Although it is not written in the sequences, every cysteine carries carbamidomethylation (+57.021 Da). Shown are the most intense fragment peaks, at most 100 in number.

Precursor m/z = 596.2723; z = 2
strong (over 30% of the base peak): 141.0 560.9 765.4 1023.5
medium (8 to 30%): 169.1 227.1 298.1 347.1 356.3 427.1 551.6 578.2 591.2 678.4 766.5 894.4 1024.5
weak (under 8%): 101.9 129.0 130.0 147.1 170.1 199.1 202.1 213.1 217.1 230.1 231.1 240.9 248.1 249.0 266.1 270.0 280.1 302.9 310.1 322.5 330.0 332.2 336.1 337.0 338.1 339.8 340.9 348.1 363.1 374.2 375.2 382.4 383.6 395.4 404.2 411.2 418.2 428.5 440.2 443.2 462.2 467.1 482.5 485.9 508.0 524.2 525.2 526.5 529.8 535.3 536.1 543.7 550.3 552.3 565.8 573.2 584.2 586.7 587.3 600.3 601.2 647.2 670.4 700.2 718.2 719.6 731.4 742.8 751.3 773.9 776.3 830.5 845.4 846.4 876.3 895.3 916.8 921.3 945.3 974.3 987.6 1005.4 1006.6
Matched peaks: 560.9 y10++, 141.0 a2, 1023.5 y9, 765.4 y7, 894.4 y8, 169.1 b2, 678.4 y6, 298.1 b3, 766.5 y7 isotope, 1024.5 y9 isotope, 591.2 y5, 427.1 b4, 347.1 y3, 551.6 y10-H2O++, 248.1 y2, 895.3 y8 isotope, 147.1 y1, 280.1 b3-H2O, 231.1 y2-NH3, 845.4 b8, 230.1 y2-H2O, 462.2 y4, 1005.4 y9-H2O
Rank 1: APEESSEDVTK
Chance of being right: 99%
Also possible: none in contention
PTMs: none
Monoisotopic mass: 1190.5303 Da
Bond coverage: 10 of 10
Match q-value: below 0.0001
Organism: Homo sapiens
Precursor neutral mass: 1190.530 Da

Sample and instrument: Sample origin: Homo sapiens. Protease used: trypsin. Instrument = Orbitrap Eclipse; fragmentation = HCD. The fragment scans are low resolution (about ±0.5 m/z).